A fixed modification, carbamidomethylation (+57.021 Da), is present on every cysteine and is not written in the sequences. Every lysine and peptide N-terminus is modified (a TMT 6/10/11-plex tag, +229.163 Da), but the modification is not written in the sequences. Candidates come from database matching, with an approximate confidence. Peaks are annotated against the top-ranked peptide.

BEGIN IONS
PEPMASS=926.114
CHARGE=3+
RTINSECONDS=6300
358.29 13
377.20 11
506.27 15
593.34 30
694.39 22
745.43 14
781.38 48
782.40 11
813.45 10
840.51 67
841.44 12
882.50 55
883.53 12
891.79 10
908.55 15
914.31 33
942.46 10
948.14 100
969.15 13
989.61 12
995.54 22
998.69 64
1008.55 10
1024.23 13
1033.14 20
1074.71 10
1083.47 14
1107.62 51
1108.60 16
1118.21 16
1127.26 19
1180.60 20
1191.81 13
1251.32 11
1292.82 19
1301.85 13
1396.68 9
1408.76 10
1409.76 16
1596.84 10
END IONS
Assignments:
377.20 → y(3)
506.27 → y(4)
593.34 → y(5)
694.39 → y(6)
781.38 → y(7)
882.50 → y(8)
995.54 → y(9)
1180.60 → y(11)
969.15 → y(18)(2+)
358.29 → b(1)
840.51 → b(5)
1008.55 → b(7)
1107.62 → b(8)
1396.68 → b(10)
1596.84 → b(12)
891.79 → b(14)(2+)
948.14 → b(15)(2+)
998.69 → b(16)(2+)
1251.32 → b(21)(2+)
1301.85 → b(22)(2+)
1024.23 → y(19)-H2O(2+)
989.61 → b(16)-H2O(2+)
1083.47 → b(18)-H2O(2+)
1127.26 → b(19)-H2O(2+)
1191.81 → b(20)-H2O(2+)
1292.82 → b(22)-H2O(2+)
1033.14 → y(19)(2+) or b(17)-H2O(2+)
782.40 → y(7) isotope
841.44 → b(5) isotope
883.53 → y(8) isotope
1108.60 → b(8) isotope
Hits: {"QPEQQPAVCEAEGQLTSTSETTR": 0.99}
Modified residues: only the fixed ones | Elemental formula: C110[13C]4H187N32[15N]O45S | Theoretical neutral mass: 2775.3184 Da | Backbone bonds with an ion: 15 of 22 | From protein: STE20-like serine/threonine-protein kinase (Slk, O54988) | Residues: 606-628 | Organism: Mus musculus | Neutral mass: 2775.320 Da

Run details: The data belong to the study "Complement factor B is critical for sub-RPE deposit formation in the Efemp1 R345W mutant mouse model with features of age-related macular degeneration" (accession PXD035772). The sample analysed here came from Mus musculus. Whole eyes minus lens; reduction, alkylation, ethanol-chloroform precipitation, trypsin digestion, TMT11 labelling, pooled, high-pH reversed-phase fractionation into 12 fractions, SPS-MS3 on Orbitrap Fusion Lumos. The proteins had been digested by trypsin. The mass spectrometer used was Orbitrap Fusion Lumos, with CID as the fragmentation method. Low-resolution MS/MS; allow 0.5 m/z on fragment masses.